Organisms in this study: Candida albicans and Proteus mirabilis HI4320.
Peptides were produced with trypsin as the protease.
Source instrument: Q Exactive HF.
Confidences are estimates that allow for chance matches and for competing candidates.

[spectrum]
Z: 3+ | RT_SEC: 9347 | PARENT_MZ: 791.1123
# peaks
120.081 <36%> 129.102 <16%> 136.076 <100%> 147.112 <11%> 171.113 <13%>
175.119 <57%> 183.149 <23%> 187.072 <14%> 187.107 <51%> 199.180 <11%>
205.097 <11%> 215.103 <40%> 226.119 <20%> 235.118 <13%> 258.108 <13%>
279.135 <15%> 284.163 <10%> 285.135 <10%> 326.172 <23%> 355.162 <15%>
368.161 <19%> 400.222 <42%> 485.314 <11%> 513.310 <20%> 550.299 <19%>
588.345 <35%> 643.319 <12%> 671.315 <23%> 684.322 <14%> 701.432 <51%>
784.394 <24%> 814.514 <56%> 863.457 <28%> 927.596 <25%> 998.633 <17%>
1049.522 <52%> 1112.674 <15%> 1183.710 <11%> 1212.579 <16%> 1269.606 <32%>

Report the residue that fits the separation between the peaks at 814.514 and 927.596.
The residue matching the gap of 113.082 is leucine or isoleucine (L/I), residue mass 113.084.

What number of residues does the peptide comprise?
Its length is 22 residues.

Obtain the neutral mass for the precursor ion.
Neutral mass: 2370.315 Da; formula: (m/z − 1.00728) × 3.

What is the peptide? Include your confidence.
LGSEFHIPHGLANALLISNVIR (prob. 99%)

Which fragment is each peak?
mz,ion
175.119,y(1)
814.514,y(7)
701.432,y(6)
120.081,immonium F
588.345,y(5)
927.596,y(8)
784.394,b(7)
671.315,b(6)
998.633,y(9)
1112.674,y(10)
171.113,b(2)
643.319,a(6)
1183.710,y(11)
Further peaks fit a co-eluting peptide: DVVGYGEALELFDR (2+), giving b(2) 215.103, y(4) 550.299, y(7) 863.457, y(9) 1049.522, y(10) 1212.579, y(11) 1269.606